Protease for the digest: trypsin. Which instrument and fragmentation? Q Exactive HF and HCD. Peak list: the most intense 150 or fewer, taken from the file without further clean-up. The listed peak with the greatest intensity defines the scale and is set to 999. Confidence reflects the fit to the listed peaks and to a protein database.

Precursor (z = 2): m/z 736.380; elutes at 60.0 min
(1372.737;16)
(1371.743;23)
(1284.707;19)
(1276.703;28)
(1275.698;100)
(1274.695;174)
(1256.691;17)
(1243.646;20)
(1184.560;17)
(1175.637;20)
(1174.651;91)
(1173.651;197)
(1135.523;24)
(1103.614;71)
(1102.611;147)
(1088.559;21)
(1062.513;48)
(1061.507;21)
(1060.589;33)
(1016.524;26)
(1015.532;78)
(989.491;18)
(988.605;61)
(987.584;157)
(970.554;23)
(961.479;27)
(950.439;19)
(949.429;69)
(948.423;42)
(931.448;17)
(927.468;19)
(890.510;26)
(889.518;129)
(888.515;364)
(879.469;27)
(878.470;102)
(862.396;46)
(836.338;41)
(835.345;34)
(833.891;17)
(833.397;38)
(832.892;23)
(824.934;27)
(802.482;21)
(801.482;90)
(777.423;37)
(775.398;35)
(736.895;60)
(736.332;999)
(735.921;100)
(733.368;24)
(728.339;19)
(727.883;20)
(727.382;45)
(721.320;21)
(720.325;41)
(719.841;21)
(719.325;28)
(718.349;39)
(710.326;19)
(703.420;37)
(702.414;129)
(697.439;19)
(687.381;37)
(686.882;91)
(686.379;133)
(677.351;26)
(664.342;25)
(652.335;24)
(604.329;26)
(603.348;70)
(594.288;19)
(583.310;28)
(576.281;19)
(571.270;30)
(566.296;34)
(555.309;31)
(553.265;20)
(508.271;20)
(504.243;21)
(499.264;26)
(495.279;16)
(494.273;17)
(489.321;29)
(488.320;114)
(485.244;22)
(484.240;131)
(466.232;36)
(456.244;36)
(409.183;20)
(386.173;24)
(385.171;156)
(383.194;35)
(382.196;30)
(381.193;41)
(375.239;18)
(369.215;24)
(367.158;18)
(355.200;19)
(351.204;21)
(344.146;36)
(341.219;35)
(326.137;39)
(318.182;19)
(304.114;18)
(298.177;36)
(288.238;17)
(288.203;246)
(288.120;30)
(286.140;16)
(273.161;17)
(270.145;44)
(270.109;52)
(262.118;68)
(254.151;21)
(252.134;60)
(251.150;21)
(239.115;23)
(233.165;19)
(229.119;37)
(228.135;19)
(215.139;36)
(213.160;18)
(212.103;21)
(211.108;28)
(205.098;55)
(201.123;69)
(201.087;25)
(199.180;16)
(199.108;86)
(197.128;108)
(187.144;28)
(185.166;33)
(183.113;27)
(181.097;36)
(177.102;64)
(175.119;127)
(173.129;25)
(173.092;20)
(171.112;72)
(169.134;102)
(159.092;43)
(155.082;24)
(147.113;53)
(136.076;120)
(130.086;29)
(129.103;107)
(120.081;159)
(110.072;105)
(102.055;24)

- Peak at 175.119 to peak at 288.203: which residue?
  The difference is 113.084, which corresponds to leucine or isoleucine (L/I), residue mass 113.084.

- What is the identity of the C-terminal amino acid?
  R = arginine.

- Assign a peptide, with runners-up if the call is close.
  EVDIHTLNFDIR, 99%

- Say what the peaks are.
  175.119 y1
288.203 y2
664.342 y5
777.423 y6
878.470 y7
1015.532 y8
508.271 y8²⁺
1243.646 y10
229.119 b2
344.146 b3
594.288 b5
1184.560 b10
499.264 y8-H2O²⁺
211.108 b2-H2O
326.137 b3-H2O
576.281 b5-H2O
102.055 a1
201.123 a2
566.296 a5
727.382 p-H2O²⁺
110.072 immonium H
120.081 immonium F
727.883 p-H2O²⁺+i
879.469 y7+i
Likely also present: VPTADVSVVDLTVR [z=2] - b2 197.128, b3 298.177, b4 369.215, b5 484.240, y4 488.320, b6 583.310, y5 603.348, y6 702.414, y7 801.482, y8 888.515, y9 987.584, y10 1102.611, y11 1173.651, y12 1274.695, y13 1371.743